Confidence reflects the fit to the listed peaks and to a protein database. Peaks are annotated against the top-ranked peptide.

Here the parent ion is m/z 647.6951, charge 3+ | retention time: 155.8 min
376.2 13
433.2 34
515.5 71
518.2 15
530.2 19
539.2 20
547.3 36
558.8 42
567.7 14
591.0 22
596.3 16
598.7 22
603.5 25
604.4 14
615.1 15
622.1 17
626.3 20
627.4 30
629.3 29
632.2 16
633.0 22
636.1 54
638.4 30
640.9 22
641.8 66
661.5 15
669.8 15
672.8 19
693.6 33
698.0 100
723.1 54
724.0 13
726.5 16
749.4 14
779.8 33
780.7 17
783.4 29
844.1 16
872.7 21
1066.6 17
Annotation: [(698.0, "b_10 2+"), (636.1, "b_3"), (558.8, "b_8-H2O 2+"), (547.3, "y_3"), (433.2, "y_2"), (783.4, "b_12 2+"), (539.2, "b_7 2+"), (530.2, "y_3-NH3 or b_7-H2O 2+"), (632.2, "b_9-H2O 2+"), (567.7, "b_8 2+"), (749.4, "b_4"), (376.2, "y_1")]
Best match: [+229.1629]-MM[+15.9949]QINLTGFLNGK[+229.1629]
Match confidence: 65%
Other contenders: [+229.1629]-M[+15.9949]MQINLTGFLNGK[+229.1629] 25%
Protein: Serine/arginine repetitive matrix protein 1 (SRRM1, Q8IYB3)
Residues: 84-96
Observed mass: 1940.063 Da

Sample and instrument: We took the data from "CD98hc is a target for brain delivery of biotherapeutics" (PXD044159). Sample origin: Homo sapiens. The study engineers an Fc-based transport vehicle binding CD98hc (SLC3A2) to carry antibodies across the blood-brain barrier, and characterises its kinetics and biodistribution in knock-in mice and cynomolgus monkeys. These runs are TMT-multiplexed proteomics of isolated brain vessels (capillaries), likely used to profile membrane transporter targets such as CD98hc at the blood-brain barrier. The runs are two TMT sets, each split into 8 high-pH fractions. Enzyme used for proteolysis: trypsin. Fragmentation was carried out by CID, with Orbitrap Fusion as the instrument. Low-resolution MS/MS; allow 0.5 m/z on fragment masses.